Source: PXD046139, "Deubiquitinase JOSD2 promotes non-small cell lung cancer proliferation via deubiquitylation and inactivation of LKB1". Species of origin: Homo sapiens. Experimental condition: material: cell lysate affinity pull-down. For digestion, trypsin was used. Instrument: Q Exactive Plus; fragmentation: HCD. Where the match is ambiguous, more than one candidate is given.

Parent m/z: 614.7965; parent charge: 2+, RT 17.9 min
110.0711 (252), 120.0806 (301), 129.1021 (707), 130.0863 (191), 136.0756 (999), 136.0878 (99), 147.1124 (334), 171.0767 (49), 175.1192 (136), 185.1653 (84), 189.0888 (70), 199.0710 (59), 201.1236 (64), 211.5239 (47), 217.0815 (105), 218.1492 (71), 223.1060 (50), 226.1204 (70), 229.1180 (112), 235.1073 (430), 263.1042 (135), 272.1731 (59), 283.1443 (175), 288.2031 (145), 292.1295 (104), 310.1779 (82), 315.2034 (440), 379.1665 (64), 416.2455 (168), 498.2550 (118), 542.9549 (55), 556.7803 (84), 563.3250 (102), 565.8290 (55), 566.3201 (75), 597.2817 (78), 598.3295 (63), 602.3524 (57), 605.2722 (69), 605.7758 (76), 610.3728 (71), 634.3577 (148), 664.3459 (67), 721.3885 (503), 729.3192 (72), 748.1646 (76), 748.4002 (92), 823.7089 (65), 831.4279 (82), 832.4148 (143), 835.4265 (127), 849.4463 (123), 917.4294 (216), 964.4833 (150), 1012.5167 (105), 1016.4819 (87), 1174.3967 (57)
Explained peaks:
- y1 +K, 147.11
- y2 +A, 218.15
- y3 +P, 315.20
- y4 +T, 416.25
- y5 +F, 563.33
- y6 +A, 634.36
- y7 +S, 721.39
- y8 +Q, 849.45
- y9 +Y, 1012.52
- b2 +ES, 217.08
- y1-H2O, 129.10
- y1-NH3, 130.09
- y2-NH3, 201.12
- y8-H2O, 831.43
- y8-NH3, 832.41
- y9-NH3++, 498.26
- b2-H2O, 199.07
- a2, 189.09
- int YQ, 292.13
- imm(F), 120.08
- imm(Y), 136.08
Interpretation: ESYQSAFTPAK
Posterior probability: 99%
Modified residues: none
Calculated mass: 1227.5772 Da
Explained intensity: 57%
Cleavages seen: 9 of 10
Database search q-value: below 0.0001
Protein match: E3 ubiquitin-protein ligase RNF220 (RNF220, Q5VTB9)
Protein positions: 130-140
Protein's organism: Homo sapiens
Neutral mass: 1227.578 Da
Stretches of unproven order: E1-S2